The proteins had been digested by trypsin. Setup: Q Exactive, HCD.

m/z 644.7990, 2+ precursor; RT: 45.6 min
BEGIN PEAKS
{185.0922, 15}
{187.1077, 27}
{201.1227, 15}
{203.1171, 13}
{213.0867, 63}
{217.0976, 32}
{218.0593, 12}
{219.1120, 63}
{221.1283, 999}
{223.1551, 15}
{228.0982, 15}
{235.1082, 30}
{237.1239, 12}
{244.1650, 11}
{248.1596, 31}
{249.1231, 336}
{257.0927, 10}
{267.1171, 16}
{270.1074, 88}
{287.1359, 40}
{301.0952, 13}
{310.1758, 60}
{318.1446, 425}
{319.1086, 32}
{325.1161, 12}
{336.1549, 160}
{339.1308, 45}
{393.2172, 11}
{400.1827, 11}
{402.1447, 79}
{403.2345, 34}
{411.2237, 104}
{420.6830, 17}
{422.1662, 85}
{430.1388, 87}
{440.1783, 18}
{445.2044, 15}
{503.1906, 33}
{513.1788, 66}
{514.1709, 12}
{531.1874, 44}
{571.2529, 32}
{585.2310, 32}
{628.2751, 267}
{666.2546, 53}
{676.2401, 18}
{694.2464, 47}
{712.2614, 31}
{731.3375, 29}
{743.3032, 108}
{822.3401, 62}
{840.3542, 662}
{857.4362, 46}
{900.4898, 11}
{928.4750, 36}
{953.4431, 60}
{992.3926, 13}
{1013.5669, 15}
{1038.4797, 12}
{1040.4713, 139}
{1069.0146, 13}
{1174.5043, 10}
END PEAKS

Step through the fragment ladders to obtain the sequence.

The neutral mass calculated from the precursor m/z 644.7990 and charge 2+ is 1287.583 Da.

From the C-terminus, the y series, with water plus one proton (19.018) as its origin:
y2 310.1758: +291.1580 = a gap consistent with K + Y
y3 411.2237: +101.0479 = T
y4 571.2529: +160.0292 = C(+57.02)
y5 628.2751: +57.0222 = G
y6 743.3032: +115.0281 = D
y7 840.3542: +97.0510 = P
y8 953.4431: +113.0889 = L/I
y9 1040.4713: +87.0282 = S
Whole peptide (MH+) minus the last y ion: 248.12 = a gap consistent with F + T

b ions: N-terminus first, starting mass one proton (1.007):
b2 249.1231: +248.1158 = a gap consistent with F + T
b3 336.1549: +87.0318 = S

That gives (248.1158 Da)SLPDGC[Carbamidomethyl]T(291.1580 Da); these steps do not settle the rest. Mass does not tell L from I, so L stands for either.

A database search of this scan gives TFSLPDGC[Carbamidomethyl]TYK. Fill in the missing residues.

- TF: calculated 248.116, observed 248.1158
- YK: calculated 291.158, observed 291.1580
The whole peptide comes to 1287.581 Da, against 1287.583 measured.

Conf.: confident, 99%
Marked peaks:
  185.0922 int PD-CO
  201.1227 int SL
  213.0867 int PD
  217.0976 int FS-H2O
  218.0593 int GC[Carbamidomethyl]
  221.1283 a2
  235.1082 int FS
  249.1231 b2
  270.1074 int PDG
  301.0952 int GC[Carbamidomethyl]T-H2O
  310.1758 y2
  318.1446 b3-H2O
  319.1086 int GC[Carbamidomethyl]T
  336.1549 b3
  393.2172 y3-H2O
  411.2237 y3
  420.6830 y7²⁺
  430.1388 int PDGC[Carbamidomethyl]
  531.1874 int PDGC[Carbamidomethyl]T
  571.2529 y4
  628.2751 y5
  694.2464 int PDGC[Carbamidomethyl]TY
  743.3032 y6
  822.3401 y7-H2O
  840.3542 y7
  953.4431 y8
  1040.4713 y9